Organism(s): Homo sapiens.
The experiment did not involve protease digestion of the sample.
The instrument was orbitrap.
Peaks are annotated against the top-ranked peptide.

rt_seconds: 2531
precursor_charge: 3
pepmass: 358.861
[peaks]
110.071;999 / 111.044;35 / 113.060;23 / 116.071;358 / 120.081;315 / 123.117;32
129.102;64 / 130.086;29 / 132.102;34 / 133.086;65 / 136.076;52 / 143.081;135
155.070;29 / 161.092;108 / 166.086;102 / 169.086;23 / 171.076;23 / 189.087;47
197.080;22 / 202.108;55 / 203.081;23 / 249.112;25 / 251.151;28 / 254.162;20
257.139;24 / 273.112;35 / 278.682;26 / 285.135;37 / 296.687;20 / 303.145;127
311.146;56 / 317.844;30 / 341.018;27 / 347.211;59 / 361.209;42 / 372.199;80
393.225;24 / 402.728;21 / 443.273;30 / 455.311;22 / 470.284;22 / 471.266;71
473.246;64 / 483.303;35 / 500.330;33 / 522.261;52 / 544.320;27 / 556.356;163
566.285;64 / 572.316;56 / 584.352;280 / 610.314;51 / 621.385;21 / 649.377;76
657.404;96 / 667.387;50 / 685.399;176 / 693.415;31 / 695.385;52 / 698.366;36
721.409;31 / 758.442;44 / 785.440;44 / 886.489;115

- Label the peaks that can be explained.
  * 110.071 = imm(H)
* 120.081 = imm(F)
* 161.092 = a2
* 166.086 = y1
* 171.076 = b2-H2O
* 189.087 = b2
* 285.135 = y2-H2O
* 303.145 = y2
* 372.199 = internal TNR
* 393.225 = y6++
* 471.266 = internal TNRV
* 473.246 = internal TTNR
* 483.303 = internal NRVL
* 785.440 = y6
* 886.489 = y7

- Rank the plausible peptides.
  STTNRVLHF
Estimated confidence: very strong, 98%
Could also be: none in contention

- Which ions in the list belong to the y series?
  y1, y2, y6 and y7.

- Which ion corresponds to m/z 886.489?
  The ion y7 accounts for m/z 886.489: the last 7 residues (TNRVLHF), charge 1+.

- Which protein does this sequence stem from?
  Translation initiation factor eIF2B subunit epsilon (EIF2B5, Q13144), residues 207 to 215.

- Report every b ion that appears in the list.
  b2.